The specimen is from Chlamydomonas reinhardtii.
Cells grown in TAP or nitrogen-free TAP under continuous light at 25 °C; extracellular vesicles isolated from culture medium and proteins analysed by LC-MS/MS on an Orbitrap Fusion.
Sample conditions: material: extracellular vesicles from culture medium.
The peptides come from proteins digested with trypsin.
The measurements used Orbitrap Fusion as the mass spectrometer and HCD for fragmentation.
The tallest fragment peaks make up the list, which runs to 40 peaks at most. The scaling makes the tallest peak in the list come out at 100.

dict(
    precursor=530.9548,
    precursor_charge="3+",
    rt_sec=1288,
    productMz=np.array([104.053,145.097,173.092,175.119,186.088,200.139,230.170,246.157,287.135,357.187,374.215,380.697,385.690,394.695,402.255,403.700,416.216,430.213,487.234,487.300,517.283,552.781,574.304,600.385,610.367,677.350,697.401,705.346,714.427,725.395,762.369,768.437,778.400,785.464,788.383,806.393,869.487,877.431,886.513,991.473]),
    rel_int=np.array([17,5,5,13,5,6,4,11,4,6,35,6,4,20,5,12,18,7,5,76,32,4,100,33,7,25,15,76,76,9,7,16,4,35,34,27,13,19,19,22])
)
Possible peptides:
1. (+229.16)-TADGMTANLLQAR, probability 99%
PTMs: a TMT 6/10/11-plex tag on the N-terminus
Molecular formula: C63[13C]4H116N19[15N]O22S
Monoisotopic mass: 1589.8398 Da
Backbone bonds with an ion: 11 of 12
Protein: FAS1 domain-containing protein (CHLRE_12g492700v5, A0A2K3D1W1)
Residues: 295-307
Organism: Chlamydomonas reinhardtii
Residues whose order the peaks leave open: T1-A2
Identified fragments: 175.119 y1+, 246.157 y2+, 374.215 y3+, 487.300 y4+, 600.385 y5+, 714.427 y6+, 785.464 y7+, 886.513 y8+, 402.255 b2+, 517.283 b3+, 574.304 b4+, 705.346 b5+, 806.393 b6+, 877.431 b7+, 991.473 b8+, 357.187 y3-NH3+, 697.401 y6-NH3+, 768.437 y7-NH3+, 869.487 y8-NH3+, 788.383 b6-H2O+, 677.350 a5+, 778.400 a6+, 145.097 internal-TA-CO, 173.092 internal-TA, 186.088 internal-AN, 287.135 internal-TAN, 104.053 imm M, 230.170 whole tag